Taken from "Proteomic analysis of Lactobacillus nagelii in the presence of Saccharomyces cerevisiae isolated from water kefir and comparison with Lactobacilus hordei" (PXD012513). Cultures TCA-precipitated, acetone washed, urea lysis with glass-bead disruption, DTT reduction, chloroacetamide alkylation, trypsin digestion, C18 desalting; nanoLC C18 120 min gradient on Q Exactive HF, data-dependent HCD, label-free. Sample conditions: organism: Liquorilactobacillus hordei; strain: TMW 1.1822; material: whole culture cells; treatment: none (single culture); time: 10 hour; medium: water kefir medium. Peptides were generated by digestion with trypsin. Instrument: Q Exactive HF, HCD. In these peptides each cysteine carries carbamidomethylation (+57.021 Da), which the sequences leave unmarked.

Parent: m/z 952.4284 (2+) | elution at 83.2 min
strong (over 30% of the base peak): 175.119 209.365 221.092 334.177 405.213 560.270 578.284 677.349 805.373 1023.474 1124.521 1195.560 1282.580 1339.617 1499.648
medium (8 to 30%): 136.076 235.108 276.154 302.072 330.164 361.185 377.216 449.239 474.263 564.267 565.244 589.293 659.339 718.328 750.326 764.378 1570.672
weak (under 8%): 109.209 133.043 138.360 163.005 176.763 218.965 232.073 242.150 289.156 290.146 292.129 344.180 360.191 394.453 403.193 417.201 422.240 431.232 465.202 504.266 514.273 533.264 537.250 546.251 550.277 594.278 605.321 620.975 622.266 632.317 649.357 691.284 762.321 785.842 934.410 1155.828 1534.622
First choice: YGLACGSATAFSEDLADR
Match confidence: high
Mods: only the fixed ones
Measured neutral mass: 1902.842 Da
Order not fixed by the main ion series: Y1-G2, A10-F11
Annotation: Imm-C(cam) (133.043), Imm-Y (136.076), y1 (175.119), b2 (221.092), internal AC (232.073), internal FS (235.108), internal GLA (242.150), y2 (290.146), b3 (334.177), y3 (361.185), a4 (377.216), b4 (405.213), y4 (474.263), a5 (537.250), b5 (565.244), y5 (589.293), b6 (622.266), b7-H2O (691.284), y6 (718.328), y14++ (750.326), b8-H2O (762.321), y15++ (785.842), y7 (805.373), b10-H2O (934.410), y9 (1023.474), y10 (1124.521), y11 (1195.560), y12 (1282.580), y13 (1339.617), y14 (1499.648), y15 (1570.672)